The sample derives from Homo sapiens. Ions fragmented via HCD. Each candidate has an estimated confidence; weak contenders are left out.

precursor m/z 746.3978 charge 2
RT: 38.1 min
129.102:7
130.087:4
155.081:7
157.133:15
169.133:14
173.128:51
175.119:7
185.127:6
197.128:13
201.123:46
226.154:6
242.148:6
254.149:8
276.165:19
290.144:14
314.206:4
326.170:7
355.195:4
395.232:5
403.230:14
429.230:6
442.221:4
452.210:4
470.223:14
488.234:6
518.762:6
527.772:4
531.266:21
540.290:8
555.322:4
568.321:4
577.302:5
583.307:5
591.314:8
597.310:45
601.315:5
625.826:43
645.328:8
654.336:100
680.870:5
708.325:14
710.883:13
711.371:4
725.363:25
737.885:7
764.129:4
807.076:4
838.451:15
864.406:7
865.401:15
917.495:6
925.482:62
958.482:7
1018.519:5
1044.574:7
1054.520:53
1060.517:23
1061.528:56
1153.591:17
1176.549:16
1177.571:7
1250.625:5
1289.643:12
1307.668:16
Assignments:
290.144 → y(2)
403.230 → y(3)
540.290 → y(4)
597.310 → y(5)
725.363 → y(6)
838.451 → y(7)
925.482 → y(8)
1054.520 → y(9)
527.772 → y(9) 2+
1153.591 → y(10)
577.302 → y(10) 2+
1250.625 → y(11)
625.826 → y(11) 2+
1307.668 → y(12)
710.883 → y(13) 2+
185.127 → b(2)
242.148 → b(3)
654.336 → b(7)
518.762 → y(9)-H2O 2+
1289.643 → y(12)-H2O
645.328 → y(12)-H2O 2+
157.133 → a(2)
737.885 → precursor-NH3 2+
155.081 → internal-GP
169.133 → internal-PV-CO
173.128 → internal-SL-CO
197.128 → internal-PV
201.123 → internal-SL
254.149 → internal-GPV
326.170 → internal-PVE
429.230 → internal-VESL
Top hit: ALGPVESLQGHLRD
Confidence in the match: 0.99
Not ruled out: none in contention
Theoretical neutral mass: 1490.7841 Da
Precursor error: -2.1 ppm
Share of listed intensity explained: 68%
Bond coverage: 12 of 13
Protein: Lethal(2) giant larvae protein homolog 1 (LLGL1, Q15334)